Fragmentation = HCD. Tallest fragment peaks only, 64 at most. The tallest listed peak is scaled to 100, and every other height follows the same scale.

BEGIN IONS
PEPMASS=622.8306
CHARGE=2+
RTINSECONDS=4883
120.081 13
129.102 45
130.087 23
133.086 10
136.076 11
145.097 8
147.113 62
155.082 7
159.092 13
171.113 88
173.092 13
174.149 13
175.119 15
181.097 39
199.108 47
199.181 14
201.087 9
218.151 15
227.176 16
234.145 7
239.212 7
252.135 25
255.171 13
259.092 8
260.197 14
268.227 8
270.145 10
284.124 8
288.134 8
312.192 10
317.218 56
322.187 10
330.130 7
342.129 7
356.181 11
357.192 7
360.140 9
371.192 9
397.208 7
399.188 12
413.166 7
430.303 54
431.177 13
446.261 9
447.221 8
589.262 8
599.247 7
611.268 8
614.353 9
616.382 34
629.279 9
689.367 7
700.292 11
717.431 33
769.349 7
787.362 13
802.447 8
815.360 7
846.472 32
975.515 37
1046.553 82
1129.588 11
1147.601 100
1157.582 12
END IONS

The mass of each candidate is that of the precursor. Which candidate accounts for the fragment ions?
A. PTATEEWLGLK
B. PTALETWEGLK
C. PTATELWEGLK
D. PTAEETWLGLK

Choice D (PTAEETWLGLK). b and y ions with a match: 13 for A, 9 for B, 10 for C and 15 for D.

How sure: secure, 99%
Peak labels: 1147.601 (y(10)), 171.113 (a(2)), 1046.553 (y(9)), 147.113 (y(1)), 317.218 (y(3)), 430.303 (y(4)), 199.108 (b(2)), 129.102 (y(1)-H2O), 181.097 (b(2)-H2O), 975.515 (y(8)), 616.382 (y(5)), 717.431 (y(6)), 846.472 (y(7)), 252.135 (b(3)-H2O), 130.087 (y(1)-NH3), 260.197 (y(2)), 787.362 (a(7)), 173.092 (internal TA), 431.177 (internal TAEE), 159.092 (W immonium), 399.188 (b(4)), 1129.588 (y(10)-H2O), 270.145 (b(3)), 629.279 (b(6)), 371.192 (a(4)), 201.087 (internal AE), 360.140 (internal EET), 611.268 (b(6)-H2O), 259.092 (internal EE), 145.097 (internal TA-CO), 288.134 (internal TW), 155.082 (internal TA-H2O), 357.192 (internal WLG), 815.360 (b(7)), 330.130 (internal AEE), 342.129 (internal EET-H2O)